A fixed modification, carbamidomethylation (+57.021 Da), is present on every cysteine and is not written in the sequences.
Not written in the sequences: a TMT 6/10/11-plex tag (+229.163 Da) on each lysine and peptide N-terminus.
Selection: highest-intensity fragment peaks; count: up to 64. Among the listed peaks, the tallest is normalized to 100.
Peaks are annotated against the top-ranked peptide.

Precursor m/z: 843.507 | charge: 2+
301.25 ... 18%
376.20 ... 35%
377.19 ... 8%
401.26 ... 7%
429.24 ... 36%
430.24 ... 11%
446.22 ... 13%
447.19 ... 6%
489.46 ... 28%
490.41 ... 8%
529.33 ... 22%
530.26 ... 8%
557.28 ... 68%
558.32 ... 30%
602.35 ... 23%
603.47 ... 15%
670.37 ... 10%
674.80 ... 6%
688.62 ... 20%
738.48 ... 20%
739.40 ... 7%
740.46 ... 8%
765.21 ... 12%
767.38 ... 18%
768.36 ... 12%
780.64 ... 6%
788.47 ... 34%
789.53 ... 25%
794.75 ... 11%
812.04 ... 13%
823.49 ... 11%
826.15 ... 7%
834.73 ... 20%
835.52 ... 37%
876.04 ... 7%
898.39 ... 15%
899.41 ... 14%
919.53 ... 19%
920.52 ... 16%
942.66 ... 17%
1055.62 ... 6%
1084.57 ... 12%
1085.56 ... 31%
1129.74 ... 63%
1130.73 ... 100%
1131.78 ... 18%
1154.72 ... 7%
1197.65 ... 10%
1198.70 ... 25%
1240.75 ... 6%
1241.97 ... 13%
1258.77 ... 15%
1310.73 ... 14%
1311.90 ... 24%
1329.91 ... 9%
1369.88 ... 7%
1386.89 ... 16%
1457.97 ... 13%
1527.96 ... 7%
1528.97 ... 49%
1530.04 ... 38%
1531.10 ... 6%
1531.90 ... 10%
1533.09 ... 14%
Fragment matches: 376.20 y1 | 489.46 y2 | 602.35 y3 | 788.47 y5 | 919.53 y6 | 1129.74 y8 | 301.25 b1 | 429.24 b2 | 557.28 b3 | 767.38 b5 | 898.39 b6 | 1084.57 b8 | 1197.65 b9 | 1310.73 b10 | 1240.75 y9-NH3 | 401.26 a2 | 529.33 a3 | 834.73 parent-H2O(2+) | 377.19 y1 13C | 430.24 b2 13C | 490.41 y2 13C | 558.32 b3 13C
Possible peptides:
- AQQPIMGEILK	very high, 99%
Modifications: only the fixed ones
Calculated monoisotopic mass: 1684.9952 Da
Cleavages seen: 8 of 10
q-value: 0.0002
Precursor neutral mass: 1684.999 Da
Order not shown by the fragments: P4-I5, G7-E8

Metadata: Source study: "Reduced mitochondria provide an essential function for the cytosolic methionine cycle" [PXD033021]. Sampled organism(s): Paratrimastix pyriformis. Sample details: material: cells; tmt channels: differential centrifugation subcellular fractions (LOPIT). Proteins were proteolysed with trypsin. Fragment spectra were generated by CID and measured on Orbitrap Fusion. Fragment tolerance: 0.5 m/z.